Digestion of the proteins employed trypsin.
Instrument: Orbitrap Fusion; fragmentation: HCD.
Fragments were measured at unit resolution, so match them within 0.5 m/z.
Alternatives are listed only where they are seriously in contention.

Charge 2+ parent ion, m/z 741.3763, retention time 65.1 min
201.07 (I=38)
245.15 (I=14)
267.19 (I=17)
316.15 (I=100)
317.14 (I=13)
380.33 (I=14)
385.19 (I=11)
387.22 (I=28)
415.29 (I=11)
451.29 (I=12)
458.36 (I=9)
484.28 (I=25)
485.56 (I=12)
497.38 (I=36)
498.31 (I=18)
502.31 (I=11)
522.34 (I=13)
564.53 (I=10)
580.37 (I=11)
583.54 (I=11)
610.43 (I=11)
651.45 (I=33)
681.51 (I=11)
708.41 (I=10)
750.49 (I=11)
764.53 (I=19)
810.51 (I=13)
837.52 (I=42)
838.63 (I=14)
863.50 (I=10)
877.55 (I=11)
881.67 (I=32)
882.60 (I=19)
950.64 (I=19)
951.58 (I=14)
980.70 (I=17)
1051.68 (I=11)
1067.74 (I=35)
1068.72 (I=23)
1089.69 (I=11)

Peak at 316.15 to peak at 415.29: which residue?
Between the peaks lies a gap of 99.14, matching valine (V), for which the residue mass is 99.07.

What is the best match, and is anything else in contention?
AEDVSVAEAIHEIV
Reliability: 99%

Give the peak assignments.
ion	m/z
b3	316.15
b2	201.07
y4	497.38
y10	1067.74
y8	881.67
a4	387.22
b5-H2O	484.28
y10+i	1068.72
y8+i	882.60
y9	980.70
y7	810.51
b5	502.31
y5	610.43
b4	415.29
y6	681.51
y8-H2O	863.50